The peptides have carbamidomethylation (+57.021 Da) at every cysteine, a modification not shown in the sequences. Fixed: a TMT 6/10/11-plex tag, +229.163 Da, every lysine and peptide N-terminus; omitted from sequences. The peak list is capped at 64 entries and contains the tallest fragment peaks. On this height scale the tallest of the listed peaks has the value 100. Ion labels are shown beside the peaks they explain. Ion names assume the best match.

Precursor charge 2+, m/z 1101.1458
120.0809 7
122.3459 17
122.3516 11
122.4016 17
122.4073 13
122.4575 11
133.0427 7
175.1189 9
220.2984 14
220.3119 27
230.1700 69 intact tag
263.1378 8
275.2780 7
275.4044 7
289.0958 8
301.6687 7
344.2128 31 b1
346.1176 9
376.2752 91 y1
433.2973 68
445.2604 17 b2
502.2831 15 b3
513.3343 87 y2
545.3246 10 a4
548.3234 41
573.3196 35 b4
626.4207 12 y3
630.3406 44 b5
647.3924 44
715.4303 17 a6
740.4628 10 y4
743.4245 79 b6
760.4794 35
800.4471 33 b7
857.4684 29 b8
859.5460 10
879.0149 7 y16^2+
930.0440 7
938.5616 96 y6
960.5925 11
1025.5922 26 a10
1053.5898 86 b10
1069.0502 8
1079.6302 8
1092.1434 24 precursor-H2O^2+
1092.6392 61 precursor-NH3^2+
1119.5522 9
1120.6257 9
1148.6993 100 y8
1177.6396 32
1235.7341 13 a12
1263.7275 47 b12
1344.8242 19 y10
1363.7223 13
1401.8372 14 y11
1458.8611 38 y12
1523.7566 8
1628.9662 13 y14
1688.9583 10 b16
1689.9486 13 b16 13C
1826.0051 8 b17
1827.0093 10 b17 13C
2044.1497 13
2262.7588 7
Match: NTGAGIGGPVPLPTNIHK
Certainty: near certain, 99%
Close rivals: none in contention
Mods: only the fixed ones
Formula: C93[13C]8H167N25[15N]2O27
Calculated mass: 2200.2734 Da
Share of listed intensity explained: 70%
Backbone bonds with an ion: 14 of 17
Species: Oceanidesulfovibrio marinus
Observed mass: 2200.277 Da
Order not fixed by the main ion series: P9-V10, P11-L12, P13-T14

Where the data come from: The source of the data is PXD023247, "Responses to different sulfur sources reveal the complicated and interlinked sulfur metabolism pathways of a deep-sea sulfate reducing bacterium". Organism(s): Oceanidesulfovibrio marinus. Sample conditions: run type: fraction series; strain: CS1; material: cells. Protease for the digest: trypsin. Acquired on Q Exactive Plus with HCD.